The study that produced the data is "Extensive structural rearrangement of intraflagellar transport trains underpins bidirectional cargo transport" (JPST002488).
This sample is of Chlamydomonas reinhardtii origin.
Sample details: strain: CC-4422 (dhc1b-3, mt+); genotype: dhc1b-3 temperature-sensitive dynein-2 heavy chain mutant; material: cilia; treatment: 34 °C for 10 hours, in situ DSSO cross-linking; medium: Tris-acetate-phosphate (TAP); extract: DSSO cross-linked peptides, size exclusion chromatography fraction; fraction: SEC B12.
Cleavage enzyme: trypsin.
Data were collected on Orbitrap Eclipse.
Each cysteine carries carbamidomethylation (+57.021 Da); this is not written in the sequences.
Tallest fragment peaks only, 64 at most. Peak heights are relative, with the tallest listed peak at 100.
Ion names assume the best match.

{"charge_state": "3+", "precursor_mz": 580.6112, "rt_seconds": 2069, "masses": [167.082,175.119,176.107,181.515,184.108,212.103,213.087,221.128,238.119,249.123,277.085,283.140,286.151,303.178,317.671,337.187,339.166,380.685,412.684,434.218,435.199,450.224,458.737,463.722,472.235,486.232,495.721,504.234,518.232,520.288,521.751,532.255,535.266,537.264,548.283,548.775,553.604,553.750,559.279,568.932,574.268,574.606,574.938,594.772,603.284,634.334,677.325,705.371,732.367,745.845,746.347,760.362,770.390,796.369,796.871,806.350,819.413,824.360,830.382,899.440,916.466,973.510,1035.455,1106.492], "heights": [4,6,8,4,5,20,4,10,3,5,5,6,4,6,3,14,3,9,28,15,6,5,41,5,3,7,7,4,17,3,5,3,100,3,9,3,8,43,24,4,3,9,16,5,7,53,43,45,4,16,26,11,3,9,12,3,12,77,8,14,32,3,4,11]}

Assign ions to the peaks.
y1 (175.119), internal PN-CO (184.108), internal PN (212.103), internal EM[+15.9949] (277.085), internal PNA (283.140), y2-NH3 (286.151), y2 (303.178), y5^2 (317.671), b5^2 (339.166), b6^2 (412.684), y3 (434.218), b3 (435.199), y8-NH3^2 (450.224), y8^2 (458.737), b8^2 (518.232), a4 (520.288), y9^2 (532.255), y4 (535.266), b4 (548.283), b9^2 (553.750), parent-CH4SO^3 (559.279), parent-H2O^3 (574.606), parent-NH3^3 (574.938), b10-NH3^2 (594.772), b10^2 (603.284), y5 (634.334), b5 (677.325), y6 (705.371), b6-CH4SO (760.362), a6 (796.369), b6-H2O (806.350), y7 (819.413), b6 (824.360), y8-NH3 (899.440), y8 (916.466), b8 (1035.455), b9 (1106.492)

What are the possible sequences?
YRDIEM[+15.9949]PNAVTMQR - 99%

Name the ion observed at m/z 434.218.
The peak at m/z 434.218 is y3: the last 3 residues (MQR), charge 1+.

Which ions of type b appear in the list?
b3, b4, b5, b6, b8, b9 and b10.

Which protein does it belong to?
Uncharacterized protein (CHLRE_13g567363v5, A0A2K3CZD8), residues 39 to 52.